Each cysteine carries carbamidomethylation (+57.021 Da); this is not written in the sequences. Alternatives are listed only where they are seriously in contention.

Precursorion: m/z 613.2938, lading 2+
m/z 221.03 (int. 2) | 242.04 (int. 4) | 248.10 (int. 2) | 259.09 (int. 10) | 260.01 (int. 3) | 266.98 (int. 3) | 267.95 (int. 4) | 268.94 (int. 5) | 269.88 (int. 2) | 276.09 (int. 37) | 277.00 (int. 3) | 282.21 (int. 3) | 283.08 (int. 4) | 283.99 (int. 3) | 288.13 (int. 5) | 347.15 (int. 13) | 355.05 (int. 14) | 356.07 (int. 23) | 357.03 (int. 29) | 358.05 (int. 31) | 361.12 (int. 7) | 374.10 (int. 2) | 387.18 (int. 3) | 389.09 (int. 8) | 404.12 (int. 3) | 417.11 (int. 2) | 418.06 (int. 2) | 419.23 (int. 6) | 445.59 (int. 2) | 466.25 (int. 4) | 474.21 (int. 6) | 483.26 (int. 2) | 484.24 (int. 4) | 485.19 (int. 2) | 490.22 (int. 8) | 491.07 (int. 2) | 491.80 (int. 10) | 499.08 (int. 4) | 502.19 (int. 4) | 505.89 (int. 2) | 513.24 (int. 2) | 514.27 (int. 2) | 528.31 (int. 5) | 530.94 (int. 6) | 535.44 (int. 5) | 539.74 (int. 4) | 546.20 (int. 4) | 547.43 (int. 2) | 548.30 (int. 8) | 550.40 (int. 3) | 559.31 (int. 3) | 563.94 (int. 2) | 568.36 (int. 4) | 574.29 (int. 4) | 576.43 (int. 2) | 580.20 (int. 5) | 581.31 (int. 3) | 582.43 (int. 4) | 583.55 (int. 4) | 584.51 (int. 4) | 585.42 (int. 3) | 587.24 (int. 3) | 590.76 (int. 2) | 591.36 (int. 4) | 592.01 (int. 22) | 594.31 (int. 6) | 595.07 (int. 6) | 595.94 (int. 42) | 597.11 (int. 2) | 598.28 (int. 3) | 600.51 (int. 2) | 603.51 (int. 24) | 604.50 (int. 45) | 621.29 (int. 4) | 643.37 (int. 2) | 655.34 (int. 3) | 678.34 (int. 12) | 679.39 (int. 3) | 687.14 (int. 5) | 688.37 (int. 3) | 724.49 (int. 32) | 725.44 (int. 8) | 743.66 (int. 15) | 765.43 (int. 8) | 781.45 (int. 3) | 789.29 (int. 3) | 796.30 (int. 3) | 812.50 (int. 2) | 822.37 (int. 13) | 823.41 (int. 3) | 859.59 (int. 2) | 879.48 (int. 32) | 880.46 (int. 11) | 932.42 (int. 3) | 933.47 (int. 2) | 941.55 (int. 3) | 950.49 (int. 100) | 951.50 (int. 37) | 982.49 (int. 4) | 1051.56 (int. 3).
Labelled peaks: 288.13 [y2] | 419.23 [y3] | 490.22 [y4] | 621.29 [y5] | 678.34 [y6] | 765.43 [y7] | 822.37 [y8] | 879.48 [y9] | 950.49 [y10] | 276.09 [b2] | 347.15 [b3] | 404.12 [b4] | 548.30 [b6] | 1051.56 [b11] | 932.42 [y10-18] | 259.09 [b2-17] | 387.18 [b4-17] | 587.24 [b7-18] | 789.29 [b9-18] | 248.10 [a2] | 604.50 [parent-18(2+)] | 491.07 [y4 13C] | 679.39 [y6 13C] | 823.41 [y8 13C] | 880.46 [y9 13C] | 951.50 [y10 13C]
Best hit: FQAGGSGMAMLR [very strong, 99%]
Modifications: none; Peptide ends: one end was not made by the enzyme; Order not shown by the fragments: F1-Q2

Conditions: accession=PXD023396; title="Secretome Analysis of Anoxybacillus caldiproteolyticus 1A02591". The sample was obtained from Thermaerobacillus caldiproteolyticus. Recorded for this sample: strain: 1A02591; material: culture supernatant (secretome); medium: casein medium (0.3% casein, 0.2% yeast extract, artificial seawater, pH 7.5); time: 12 h growth at 55°C; extract: TCA/acetone precipitated proteins, trypsin digest; genome: JAEILW000000000. The proteins had been digested by trypsin. The measurements used LTQ Orbitrap Elite as the mass spectrometer and CID for fragmentation. The fragment scans are low resolution (about ±0.5 m/z).